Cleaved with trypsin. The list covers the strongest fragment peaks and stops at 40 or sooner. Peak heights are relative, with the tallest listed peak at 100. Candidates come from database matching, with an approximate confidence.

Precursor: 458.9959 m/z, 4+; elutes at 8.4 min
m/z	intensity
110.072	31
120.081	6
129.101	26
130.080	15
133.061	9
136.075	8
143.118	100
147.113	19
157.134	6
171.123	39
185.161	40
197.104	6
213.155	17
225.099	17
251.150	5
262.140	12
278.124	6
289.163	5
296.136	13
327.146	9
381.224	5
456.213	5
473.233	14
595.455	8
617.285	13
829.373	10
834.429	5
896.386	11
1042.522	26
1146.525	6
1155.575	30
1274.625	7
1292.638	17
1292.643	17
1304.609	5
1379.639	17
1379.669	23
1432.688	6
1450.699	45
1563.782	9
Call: AVVLASHLGRPN[+0.9840]GSPNDK (probable, 95%)
Mods: deamidation on N12
Chemical formula: C78H129N25O26
Precursor mass error: +0.2 ppm
Matched intensity: 62%
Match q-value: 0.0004
Precursor neutral mass: 1831.954 Da
Marked peaks:
ion	m/z
H immonium	110.072
y1-H2O	129.101
a2	143.118
y1	147.113
int(SH-CO)	197.104
int(SH)	225.099
int(HL)	251.150
y2	262.140
int(ASH-H2O)	278.124
int(ASH)	296.136
y4-NH3	456.213
y4	473.233
y6	617.285
y8	829.373
y11	1155.575
y12-H2O	1274.625
y12	1292.638
y13	1379.669
y14-H2O	1432.688
y14	1450.699
y15	1563.782